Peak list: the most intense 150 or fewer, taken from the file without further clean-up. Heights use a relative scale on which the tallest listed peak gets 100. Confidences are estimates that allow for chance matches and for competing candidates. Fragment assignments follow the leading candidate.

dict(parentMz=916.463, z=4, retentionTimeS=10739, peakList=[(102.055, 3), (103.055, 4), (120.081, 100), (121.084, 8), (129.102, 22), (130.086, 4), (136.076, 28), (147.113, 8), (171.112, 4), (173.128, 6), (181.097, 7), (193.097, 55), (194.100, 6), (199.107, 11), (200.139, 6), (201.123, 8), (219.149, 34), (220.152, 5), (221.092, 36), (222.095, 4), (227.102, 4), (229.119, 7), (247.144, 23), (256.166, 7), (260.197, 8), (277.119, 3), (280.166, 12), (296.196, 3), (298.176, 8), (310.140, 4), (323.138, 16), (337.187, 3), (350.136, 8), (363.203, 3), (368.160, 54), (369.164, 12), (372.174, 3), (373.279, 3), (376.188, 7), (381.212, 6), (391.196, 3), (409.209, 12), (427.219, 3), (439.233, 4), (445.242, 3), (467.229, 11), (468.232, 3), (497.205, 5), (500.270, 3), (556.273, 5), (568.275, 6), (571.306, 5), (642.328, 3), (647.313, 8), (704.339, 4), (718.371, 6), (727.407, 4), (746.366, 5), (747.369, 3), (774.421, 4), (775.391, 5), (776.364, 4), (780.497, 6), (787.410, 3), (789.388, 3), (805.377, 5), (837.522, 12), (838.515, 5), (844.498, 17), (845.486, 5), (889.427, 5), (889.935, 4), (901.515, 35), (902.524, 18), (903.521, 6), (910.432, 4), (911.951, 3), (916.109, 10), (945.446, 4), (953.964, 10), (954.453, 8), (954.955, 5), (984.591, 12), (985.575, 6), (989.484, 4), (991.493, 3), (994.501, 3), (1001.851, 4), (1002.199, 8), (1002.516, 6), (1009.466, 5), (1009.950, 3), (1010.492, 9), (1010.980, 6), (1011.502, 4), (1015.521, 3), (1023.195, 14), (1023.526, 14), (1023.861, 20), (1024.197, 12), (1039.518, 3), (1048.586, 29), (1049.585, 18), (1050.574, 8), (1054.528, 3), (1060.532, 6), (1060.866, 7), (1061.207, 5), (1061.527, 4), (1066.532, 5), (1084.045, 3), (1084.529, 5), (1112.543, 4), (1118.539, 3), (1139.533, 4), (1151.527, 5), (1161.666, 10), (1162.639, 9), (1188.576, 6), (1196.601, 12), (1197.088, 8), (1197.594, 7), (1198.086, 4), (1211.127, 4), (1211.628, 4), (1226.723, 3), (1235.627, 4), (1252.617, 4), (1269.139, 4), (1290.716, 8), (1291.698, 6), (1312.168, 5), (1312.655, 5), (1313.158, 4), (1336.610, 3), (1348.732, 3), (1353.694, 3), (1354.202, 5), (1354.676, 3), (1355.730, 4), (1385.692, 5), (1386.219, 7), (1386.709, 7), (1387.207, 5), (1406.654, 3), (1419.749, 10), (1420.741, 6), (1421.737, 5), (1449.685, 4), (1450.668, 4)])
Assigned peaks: E immonium = 102.055; F immonium = 120.081; F immonium 13C = 121.084; y1-H2O+ = 129.102; y1-NH3+ = 130.086; Y immonium = 136.076; y1+ = 147.113; internal PT-CO = 171.112; internal TV-CO = 173.128; internal PT-H2O = 181.097; a2+ = 193.097; a2+ 13C = 194.100; internal PT = 199.107; internal AK = 200.139; internal TV = 201.123; internal FV-CO = 219.149; internal FV-CO 13C = 220.152; b2+ = 221.092; b2+ 13C = 222.095; internal EP = 227.102; internal VE = 229.119; internal FV = 247.144; y2+ = 260.197; internal PTV-H2O = 280.166; internal PTV = 298.176; internal FSD = 350.136; b3+ = 368.160; b3+ 13C = 369.164; internal EEI = 372.174; y3+ = 373.279; internal FVE = 376.188; internal VEPT = 427.219; a4+ = 439.233; internal PTVF = 445.242; b4+ = 467.229; b4+ 13C = 468.232; internal KEEI = 500.270; y13++ = 774.421; b7-H2O+ = 776.364; y7-CH4SO+ = 780.497; y8-CH4SO+ = 837.522; y7+ = 844.498; y8+ = 901.515; y8+ 13C = 902.524; y8+ 13C2 = 903.521; prec-H2O++++ = 911.951; y9-CH4SO+ = 984.591; y27+++ = 1023.195; y27+++ 13C = 1023.526; y27+++ 13C2 = 1023.861; y27+++ 13C3 = 1024.197; y9+ = 1048.586; y9+ 13C = 1049.585; y10+ = 1161.666; y21++ = 1211.127; y21++ 13C = 1211.628; y11+ = 1290.716; y23++ = 1312.168; y24++ = 1385.692; y12+ = 1419.749; y12+ 13C = 1420.741; y12+ 13C2 = 1421.737; b26-H2O++ = 1449.685
Top candidate: GYFVEPTVFSDVKDDMTIAKEEIFGPVM[Oxidation]QIIK - 99%
Modified residues: oxidation on M28 | Elemental formula: C168H260N36O51S2 | Matched intensity: 65% | Cleavages seen: 17 of 31 | From protein: aldehyde dehydrogenase (NAD(+)) (DPMN_103504, A0A9D4HA63) | Residues: 398-429 | Precursor neutral mass: 3661.823 Da

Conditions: Sample from Dreissena rostriformis bugensis. The digest was prepared with trypsin. The mass spectrometer used for acquisition was Q Exactive HF-X.